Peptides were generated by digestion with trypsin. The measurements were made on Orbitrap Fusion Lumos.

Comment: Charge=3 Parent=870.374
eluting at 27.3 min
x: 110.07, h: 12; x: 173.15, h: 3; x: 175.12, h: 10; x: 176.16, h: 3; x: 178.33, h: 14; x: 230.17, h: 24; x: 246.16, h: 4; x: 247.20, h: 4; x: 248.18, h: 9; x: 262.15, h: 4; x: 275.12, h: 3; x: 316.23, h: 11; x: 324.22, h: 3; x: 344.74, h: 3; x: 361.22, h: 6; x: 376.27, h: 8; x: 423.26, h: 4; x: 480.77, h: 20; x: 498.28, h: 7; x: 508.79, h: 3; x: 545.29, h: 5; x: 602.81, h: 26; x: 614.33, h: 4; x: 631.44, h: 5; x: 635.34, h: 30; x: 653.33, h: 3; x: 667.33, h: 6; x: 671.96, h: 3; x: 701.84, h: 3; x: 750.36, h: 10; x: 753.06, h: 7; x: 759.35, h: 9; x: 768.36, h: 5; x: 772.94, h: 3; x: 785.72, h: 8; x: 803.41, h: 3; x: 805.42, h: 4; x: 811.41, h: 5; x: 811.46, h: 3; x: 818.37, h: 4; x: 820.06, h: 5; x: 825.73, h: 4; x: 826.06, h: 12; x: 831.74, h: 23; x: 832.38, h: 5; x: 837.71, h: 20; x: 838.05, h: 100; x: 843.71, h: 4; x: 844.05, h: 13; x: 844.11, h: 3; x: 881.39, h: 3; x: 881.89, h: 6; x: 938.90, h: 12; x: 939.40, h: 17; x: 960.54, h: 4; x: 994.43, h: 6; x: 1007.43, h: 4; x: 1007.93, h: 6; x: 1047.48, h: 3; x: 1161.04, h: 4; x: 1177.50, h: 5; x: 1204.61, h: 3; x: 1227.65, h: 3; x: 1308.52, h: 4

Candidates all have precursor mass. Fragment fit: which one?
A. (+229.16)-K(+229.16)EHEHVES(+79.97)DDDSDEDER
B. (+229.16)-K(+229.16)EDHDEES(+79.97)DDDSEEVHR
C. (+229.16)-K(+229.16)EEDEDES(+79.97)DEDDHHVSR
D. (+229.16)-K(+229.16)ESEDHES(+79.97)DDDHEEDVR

Candidate C: (+229.16)-K(+229.16)EEDEDES(+79.97)DEDDHHVSR.

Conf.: 99%
Fragment ions:
110.07,immonium H
175.12,y1
230.17,tag ion
262.15,y2
361.22,y3
423.26,b3++
480.77,b4++
498.28,y4
545.29,b5++
602.81,b6++
635.34,y5
667.33,b7++
701.84,b8-H3PO4++
750.36,y6
759.35,b9-H3PO4++
837.71,prec-H3PO4+++
881.39,b11-H3PO4++
881.89,b11-H3PO4++ isotope
938.90,b12-H3PO4++
939.40,b12-H3PO4++ isotope
960.54,b4
994.43,y8
1007.43,b13-H3PO4++
1007.93,b13-H3PO4++ isotope
1204.61,b6